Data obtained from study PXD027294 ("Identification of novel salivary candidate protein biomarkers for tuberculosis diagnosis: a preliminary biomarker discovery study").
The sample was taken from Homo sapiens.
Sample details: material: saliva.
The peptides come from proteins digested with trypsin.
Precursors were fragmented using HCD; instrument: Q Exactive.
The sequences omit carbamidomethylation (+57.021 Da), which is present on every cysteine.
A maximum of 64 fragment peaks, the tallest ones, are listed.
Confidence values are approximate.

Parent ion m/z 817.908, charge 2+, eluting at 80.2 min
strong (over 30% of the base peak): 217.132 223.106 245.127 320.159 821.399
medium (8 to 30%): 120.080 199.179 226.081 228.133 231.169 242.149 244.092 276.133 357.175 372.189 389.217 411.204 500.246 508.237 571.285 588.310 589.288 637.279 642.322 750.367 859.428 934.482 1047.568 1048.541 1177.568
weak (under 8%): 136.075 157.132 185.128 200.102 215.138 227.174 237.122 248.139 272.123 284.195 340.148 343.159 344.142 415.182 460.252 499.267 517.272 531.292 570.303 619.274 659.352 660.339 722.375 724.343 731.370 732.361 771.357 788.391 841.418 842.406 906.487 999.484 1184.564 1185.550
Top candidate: QFLQAAEAIDDIPFG
Estimated probability: 0.99
Modified residues: none; Calculated mass: 1633.7988 Da; Explained intensity: 41%; Bonds covered: 9 of 14; Source protein: Protein disulfide-isomerase (P4HB, P07237); Protein positions: 171-185; Termini: one end was not made by the enzyme; Residues the ladder does not order: Q1-F2, I9-I12, F14-G15
Fragment annotation: 120.080 F immonium, 223.106 y2+, 248.139 a2+, 272.123 AAE internal, 276.133 b2+, 320.159 y3+, 343.159 AAEA internal, 344.142 IDD internal, 372.189 b3-NH3+, 389.217 b3+, 415.182 AIDD internal, 460.252 FLQA internal, 499.267 b4-H2O+, 500.246 b4-NH3+, 517.272 b4+, 570.303 b5-H2O+, 571.285 b5-NH3+, 588.310 b5+, 642.322 b6-NH3+, 659.352 b6+, 771.357 b7-NH3+, 788.391 b7+, 841.418 b8-H2O+, 842.406 b8-NH3+, 859.428 b8+, 1184.564 b11-H2O+